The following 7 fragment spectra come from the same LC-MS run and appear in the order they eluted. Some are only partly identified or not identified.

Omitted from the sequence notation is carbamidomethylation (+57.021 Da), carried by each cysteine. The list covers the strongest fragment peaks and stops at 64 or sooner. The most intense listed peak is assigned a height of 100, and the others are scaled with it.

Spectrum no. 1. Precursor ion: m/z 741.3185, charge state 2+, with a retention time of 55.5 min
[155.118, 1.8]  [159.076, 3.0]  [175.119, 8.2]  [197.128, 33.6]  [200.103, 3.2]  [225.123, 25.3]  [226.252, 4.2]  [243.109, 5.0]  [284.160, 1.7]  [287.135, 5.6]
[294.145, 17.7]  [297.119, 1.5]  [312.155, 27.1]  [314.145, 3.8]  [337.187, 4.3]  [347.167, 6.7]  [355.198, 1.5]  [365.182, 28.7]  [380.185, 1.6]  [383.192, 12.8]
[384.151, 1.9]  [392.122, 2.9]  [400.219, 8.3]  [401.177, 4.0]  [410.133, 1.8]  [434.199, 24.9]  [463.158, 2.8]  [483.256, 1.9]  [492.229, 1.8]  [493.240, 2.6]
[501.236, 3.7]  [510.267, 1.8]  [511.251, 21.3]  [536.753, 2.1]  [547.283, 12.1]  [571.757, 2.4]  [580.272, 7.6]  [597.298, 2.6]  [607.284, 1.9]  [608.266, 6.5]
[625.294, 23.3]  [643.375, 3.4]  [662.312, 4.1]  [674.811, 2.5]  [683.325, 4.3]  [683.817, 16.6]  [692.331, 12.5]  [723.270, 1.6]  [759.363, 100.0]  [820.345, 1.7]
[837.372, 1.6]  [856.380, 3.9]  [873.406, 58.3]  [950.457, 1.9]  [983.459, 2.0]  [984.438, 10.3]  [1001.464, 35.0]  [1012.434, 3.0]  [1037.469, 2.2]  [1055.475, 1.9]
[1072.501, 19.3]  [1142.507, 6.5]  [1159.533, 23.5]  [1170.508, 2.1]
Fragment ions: 159.076 internal SA; 175.119 y1; 200.103 internal AQ; 225.123 b2-H3PO4; 243.109 internal QN; 287.135 internal SAQ; 312.155 b3-H3PO4; 314.145 internal AQN; 347.167 y3; 380.185 y7++; 383.192 b4-H3PO4; 392.122 b3-H2O; 400.219 internal ISAQ; 401.177 internal SAQN; 410.133 b3; 434.199 y4; 463.158 b4-H2O; 492.229 y9-H2O++; 501.236 y9++; 511.251 b5-H3PO4; 536.753 y10++; 547.283 y5; 571.757 y11-NH3++; 580.272 y11++; 625.294 b6-H3PO4; 662.312 y6; 692.331 parent-H3PO4++; 723.270 b6; 759.363 y7; 837.372 b8-H3PO4; 856.380 y8-NH3; 873.406 y8; 950.457 b9-H3PO4; 983.459 y9-H2O; 984.438 y9-NH3; 1001.464 y9; 1055.475 y10-NH3; 1072.501 y10; 1142.507 y11-NH3; 1159.533 y11
Rank 1: (ac)-S(ph)ISAQNPDISGDR
How sure: 99%
Other candidates: none

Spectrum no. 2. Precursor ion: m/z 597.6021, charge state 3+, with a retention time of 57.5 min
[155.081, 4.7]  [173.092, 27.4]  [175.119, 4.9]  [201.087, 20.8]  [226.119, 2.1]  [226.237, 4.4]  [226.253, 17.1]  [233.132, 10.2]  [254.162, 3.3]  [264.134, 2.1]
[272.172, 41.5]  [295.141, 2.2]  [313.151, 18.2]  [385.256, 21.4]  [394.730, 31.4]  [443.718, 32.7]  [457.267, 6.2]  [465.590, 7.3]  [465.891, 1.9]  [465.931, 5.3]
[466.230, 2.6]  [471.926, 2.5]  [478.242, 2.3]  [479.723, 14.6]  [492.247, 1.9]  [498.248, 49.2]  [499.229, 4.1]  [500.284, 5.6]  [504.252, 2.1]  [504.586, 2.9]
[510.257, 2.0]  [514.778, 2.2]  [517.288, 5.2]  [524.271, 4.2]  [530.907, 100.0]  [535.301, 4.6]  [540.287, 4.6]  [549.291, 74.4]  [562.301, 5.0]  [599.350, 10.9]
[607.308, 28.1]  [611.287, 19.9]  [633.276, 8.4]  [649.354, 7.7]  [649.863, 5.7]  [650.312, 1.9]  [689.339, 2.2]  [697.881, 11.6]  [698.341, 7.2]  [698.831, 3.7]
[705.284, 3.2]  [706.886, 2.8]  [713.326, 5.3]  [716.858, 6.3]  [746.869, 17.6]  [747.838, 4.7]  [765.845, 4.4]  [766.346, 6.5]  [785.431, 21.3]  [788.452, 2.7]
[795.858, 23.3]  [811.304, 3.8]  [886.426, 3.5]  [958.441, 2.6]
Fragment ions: 173.092 a2; 175.119 y1; 201.087 b2; 254.162 y2-H2O; 272.172 y2; 394.730 y7-H3PO4++; 443.718 y7++; 524.271 internal PPTLD; 530.907 y13+++; 535.301 y5-H3PO4; 633.276 y5; 698.341 y12-H3PO4++; 705.284 internal PPTLDT(ph); 746.869 y13-H3PO4++; 788.452 y7-H3PO4; 795.858 y13++; 886.426 y7
Rank 1: AEPPTLDT(ph)PRPPS(ph)PR
How sure: 55%
Other candidates: AEPPT(ph)LDTPRPPS(ph)PR, 35%

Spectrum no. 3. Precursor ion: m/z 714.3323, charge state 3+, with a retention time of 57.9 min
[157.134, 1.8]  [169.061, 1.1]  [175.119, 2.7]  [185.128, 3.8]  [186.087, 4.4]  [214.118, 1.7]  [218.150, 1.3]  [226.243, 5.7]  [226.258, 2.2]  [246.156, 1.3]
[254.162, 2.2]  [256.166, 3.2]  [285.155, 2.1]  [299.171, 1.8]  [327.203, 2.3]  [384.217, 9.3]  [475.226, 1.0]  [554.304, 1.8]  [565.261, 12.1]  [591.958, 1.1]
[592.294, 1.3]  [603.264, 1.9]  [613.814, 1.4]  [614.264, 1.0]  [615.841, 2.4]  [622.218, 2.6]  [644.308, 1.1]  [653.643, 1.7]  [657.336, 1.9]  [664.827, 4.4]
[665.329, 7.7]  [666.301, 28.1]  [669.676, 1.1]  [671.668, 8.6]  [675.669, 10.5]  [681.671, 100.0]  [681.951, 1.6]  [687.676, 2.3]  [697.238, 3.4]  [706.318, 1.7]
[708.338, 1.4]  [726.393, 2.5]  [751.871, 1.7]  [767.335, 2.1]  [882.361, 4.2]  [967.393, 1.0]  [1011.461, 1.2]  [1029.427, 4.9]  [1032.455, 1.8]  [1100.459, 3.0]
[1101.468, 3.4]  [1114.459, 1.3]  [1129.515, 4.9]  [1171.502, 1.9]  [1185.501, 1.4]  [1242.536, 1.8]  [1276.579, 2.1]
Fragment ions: 175.119 y1; 254.162 internal RP; 384.217 y7++; 554.304 y5; 591.958 y16+++; 592.294 y16+++ iso1; 613.814 y12++; 622.218 b5-NH3; 681.671 parent-H3PO4+++; 751.871 y14++; 1276.579 b12-H3PO4
Rank 1: LSS(ph)RDFESLGSDGRPGPQR
How sure: 45%
Other candidates: LS(ph)SRDFESLGSDGRPGPQR, 45%

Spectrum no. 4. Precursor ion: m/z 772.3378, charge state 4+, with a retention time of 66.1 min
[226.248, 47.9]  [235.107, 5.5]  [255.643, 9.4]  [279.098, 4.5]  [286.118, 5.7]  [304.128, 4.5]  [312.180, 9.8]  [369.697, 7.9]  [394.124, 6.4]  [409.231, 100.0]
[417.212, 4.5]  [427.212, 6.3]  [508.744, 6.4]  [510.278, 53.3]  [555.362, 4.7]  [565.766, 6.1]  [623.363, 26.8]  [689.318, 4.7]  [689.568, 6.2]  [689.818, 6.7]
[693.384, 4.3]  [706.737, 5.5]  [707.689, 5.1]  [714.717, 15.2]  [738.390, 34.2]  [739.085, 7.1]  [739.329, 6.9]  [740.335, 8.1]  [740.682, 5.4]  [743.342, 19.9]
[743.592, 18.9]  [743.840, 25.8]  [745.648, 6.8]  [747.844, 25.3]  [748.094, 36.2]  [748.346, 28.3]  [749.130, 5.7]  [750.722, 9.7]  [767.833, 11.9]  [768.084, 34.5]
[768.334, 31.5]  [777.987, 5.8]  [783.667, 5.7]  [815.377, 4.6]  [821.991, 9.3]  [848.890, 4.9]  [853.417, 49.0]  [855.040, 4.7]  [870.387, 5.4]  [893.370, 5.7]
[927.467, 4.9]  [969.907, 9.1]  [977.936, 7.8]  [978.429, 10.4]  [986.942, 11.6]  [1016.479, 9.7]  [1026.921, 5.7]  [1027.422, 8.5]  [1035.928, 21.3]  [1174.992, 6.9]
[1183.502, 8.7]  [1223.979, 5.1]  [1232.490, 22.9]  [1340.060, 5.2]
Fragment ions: 235.107 b2; 255.643 y4++; 279.098 internal YD; 304.128 b3-H3PO4; 312.180 y2; 369.697 y6++; 394.124 internal YDD; 409.231 y3; 417.212 b4-H3PO4; 427.212 y7++; 508.744 y8++; 510.278 y4; 565.766 y9++; 623.363 y5; 738.390 y6; 747.844 parent-H3PO4++++; 748.094 parent-H3PO4++++ iso1; 748.346 parent-H3PO4++++ iso2; 767.833 parent-H2O++++; 768.084 parent-NH3++++; 768.334 parent-NH3++++ iso1; 821.991 b21+++; 853.417 y7; 893.370 b23+++; 969.907 b17-H2O++; 986.942 b18-H3PO4++; 1016.479 y8; 1026.921 b18-H2O++; 1027.422 b18-NH3++; 1035.928 b18++; 1183.502 b21-H3PO4++; 1223.979 b21-NH3++; 1232.490 b21++
Rank 1: FSS(ph)LEKPQFDHQNSSGSNYDDLTPHR
How sure: 25%
Other candidates: FSSLEKPQFDHQNS(ph)SGSNYDDLTPHR, 25%; FSSLEKPQFDHQNSS(ph)GSNYDDLTPHR, 25%; FSSLEKPQFDHQNSSGS(ph)NYDDLTPHR, 15%

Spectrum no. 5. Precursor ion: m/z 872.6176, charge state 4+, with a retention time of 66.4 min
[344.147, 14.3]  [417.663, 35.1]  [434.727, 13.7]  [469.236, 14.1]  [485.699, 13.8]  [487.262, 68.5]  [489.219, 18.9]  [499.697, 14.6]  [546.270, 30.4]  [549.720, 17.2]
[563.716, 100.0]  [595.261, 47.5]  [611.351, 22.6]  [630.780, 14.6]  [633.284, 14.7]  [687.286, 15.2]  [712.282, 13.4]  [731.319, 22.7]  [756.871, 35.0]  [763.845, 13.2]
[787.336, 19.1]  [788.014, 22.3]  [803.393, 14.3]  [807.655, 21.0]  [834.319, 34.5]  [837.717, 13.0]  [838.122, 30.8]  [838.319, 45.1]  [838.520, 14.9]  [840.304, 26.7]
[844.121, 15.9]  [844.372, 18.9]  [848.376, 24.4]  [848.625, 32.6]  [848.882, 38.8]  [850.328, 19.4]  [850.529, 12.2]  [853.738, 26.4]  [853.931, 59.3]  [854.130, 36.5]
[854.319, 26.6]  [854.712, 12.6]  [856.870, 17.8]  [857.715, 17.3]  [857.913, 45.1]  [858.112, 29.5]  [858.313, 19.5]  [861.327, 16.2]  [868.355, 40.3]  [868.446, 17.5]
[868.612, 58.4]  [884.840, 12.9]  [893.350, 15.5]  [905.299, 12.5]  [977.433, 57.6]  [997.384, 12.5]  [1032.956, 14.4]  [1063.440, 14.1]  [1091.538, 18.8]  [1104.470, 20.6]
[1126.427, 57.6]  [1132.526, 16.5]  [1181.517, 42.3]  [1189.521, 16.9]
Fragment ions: 344.147 b5++; 417.663 b6++; 434.727 y8++; 469.236 y9-H3PO4++; 487.262 y5; 546.270 y11-H3PO4++; 563.716 b8++; 595.261 y11++; 630.780 y12++; 687.286 b5; 712.282 b11++; 731.319 y14++; 788.014 y22+++; 834.319 b6; 868.355 parent-NH3++++; 868.446 y8; 868.612 parent-NH3++++ iso1; 884.840 b14-NH3++; 893.350 b14++; 997.384 b7; 1032.956 y19++; 1091.538 y11-H3PO4; 1126.427 b8; 1132.526 y22-H3PO4++; 1181.517 y22++; 1189.521 y11
Rank 1: RDHYDM(ox)YEPEANTM(ox)LQNSAPGS(ph)PFHPAGSR
How sure: 90%
Other candidates: none

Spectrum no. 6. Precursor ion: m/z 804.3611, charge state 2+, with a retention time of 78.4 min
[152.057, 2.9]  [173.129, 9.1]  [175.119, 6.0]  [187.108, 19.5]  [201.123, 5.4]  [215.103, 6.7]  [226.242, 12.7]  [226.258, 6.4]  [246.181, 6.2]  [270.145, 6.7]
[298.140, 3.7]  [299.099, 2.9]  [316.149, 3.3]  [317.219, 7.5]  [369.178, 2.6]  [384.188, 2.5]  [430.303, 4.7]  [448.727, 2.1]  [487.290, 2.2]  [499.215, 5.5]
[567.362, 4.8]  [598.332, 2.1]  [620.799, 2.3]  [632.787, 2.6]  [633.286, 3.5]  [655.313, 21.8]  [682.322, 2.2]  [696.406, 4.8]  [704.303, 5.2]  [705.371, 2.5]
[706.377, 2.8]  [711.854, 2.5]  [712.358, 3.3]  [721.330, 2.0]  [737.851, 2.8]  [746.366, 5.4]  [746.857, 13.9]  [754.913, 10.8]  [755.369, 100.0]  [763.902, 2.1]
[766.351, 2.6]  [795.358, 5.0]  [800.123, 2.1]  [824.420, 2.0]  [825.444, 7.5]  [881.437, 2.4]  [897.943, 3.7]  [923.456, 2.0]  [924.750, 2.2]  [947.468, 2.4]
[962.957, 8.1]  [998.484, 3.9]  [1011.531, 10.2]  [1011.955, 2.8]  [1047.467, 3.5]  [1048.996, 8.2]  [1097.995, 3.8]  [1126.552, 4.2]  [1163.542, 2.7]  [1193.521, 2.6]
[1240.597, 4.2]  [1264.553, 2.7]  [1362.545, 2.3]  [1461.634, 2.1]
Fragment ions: 173.129 a2; 201.123 b2; 246.181 y2; 270.145 b3-H3PO4; 317.219 y3; 384.188 b4-H3PO4; 430.303 y4; 499.215 b5-H3PO4; 567.362 y5; 620.799 y10++; 632.787 b11-H3PO4++; 633.286 b11-H3PO4++ iso1; 655.313 y11-H3PO4++; 682.322 b12-H3PO4++; 696.406 y6; 704.303 y11++; 711.854 y12-H3PO4++; 712.358 y12-H3PO4++ iso1; 755.369 parent-H3PO4++; 795.358 parent-H2O++; 825.444 y7; 1011.531 y8; 1126.552 y9; 1193.521 b10-H3PO4; 1240.597 y10; 1264.553 b11-H3PO4; 1362.545 b11
Rank 1: SLS(ph)NDWEEHLAVK
How sure: 99%
Other candidates: none

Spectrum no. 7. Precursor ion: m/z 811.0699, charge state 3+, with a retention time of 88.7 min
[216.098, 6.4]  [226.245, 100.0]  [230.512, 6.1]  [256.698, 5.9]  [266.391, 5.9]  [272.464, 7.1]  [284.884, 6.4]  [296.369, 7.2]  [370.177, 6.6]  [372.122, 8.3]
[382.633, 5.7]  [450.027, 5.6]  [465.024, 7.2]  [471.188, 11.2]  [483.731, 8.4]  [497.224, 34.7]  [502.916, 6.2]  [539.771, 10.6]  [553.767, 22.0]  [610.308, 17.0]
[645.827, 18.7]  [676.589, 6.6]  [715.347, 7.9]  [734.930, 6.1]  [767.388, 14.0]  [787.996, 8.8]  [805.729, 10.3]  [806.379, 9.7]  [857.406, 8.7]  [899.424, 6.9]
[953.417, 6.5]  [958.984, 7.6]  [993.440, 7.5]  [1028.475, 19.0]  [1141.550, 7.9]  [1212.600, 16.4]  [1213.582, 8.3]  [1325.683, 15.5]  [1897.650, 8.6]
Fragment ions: 216.098 b2; 497.224 b9++; 553.767 b10++; 610.308 b11++; 645.827 b12++; 899.424 y7; 993.440 b9; 1028.475 y8; 1141.550 y9; 1212.600 y10; 1325.683 y11
Rank 1: TNDGKPENHILAIEFDTFQNK
How sure: 90%
Other candidates: none

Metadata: The sample was sourced from Arabidopsis thaliana. Sample details: strain: Col-0; genotype: wild type; material: root; treatment: abscisic acid (ABA); dose: 50 µM; time: 0 min; extract: phosphopeptide enrichment (HAMMOC). Digestion protease: trypsin. The mass spectrometer used was Q Exactive, with HCD as the fragmentation method.